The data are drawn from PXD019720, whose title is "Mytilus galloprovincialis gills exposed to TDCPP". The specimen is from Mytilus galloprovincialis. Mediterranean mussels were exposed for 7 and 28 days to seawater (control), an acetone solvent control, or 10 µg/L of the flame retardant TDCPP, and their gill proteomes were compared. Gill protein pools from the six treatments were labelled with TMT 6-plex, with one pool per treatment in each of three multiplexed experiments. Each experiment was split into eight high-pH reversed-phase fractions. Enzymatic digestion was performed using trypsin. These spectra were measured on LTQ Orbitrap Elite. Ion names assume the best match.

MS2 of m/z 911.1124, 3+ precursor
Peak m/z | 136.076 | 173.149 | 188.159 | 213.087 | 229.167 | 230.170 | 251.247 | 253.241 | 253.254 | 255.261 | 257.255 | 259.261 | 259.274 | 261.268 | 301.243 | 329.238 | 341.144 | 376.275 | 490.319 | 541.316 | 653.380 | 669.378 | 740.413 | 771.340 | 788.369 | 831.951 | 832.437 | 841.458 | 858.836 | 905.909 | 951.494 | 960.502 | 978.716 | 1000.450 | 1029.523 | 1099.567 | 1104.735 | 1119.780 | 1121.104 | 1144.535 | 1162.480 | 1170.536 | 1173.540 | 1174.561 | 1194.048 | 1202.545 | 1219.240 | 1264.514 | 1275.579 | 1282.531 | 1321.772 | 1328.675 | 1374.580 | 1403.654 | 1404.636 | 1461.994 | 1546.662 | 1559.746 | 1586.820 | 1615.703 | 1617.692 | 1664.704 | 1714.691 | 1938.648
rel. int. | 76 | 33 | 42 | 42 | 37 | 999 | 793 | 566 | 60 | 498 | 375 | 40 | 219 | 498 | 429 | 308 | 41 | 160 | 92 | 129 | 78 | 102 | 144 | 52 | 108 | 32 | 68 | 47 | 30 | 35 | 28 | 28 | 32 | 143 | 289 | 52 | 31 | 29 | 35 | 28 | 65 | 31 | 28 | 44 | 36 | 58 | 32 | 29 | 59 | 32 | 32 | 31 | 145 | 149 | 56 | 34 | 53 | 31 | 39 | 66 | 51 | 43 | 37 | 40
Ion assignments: tag ion 230.17 | a1 301.24 | b1 329.24 | y7 1029.52 | y1 376.28 | y11 1403.65 | y4 740.41 | b3 541.32 | int. PDQYQR 788.37 | b4 669.38 | y2 490.32 | y3 653.38 | immonium Y 136.08 | b5 832.44 | y9 1275.58 | b7-NH3 1099.57 | y5 841.46 | int. PDQ 341.14 | b9 1328.68 | b6 960.50 | y8 1144.54
Possible peptides: {"[+229.1629]-VPDQYQRPDGAMDGMTSYNK[+229.1629]": "99%"}
Molecular formula: C111[13C]8H185N29[15N]2O38S2
Explained intensity: 42%
Bond coverage: 14 of 19
Protein match: Uncharacterized protein (MGAL_10B021404, A0A8B6H4Z9)
Protein's organism: Mytilus galloprovincialis
Measured neutral mass: 2730.315 Da
Residues the ladder does not order: P2-D3, R7-D9, G10-A11, G14-M15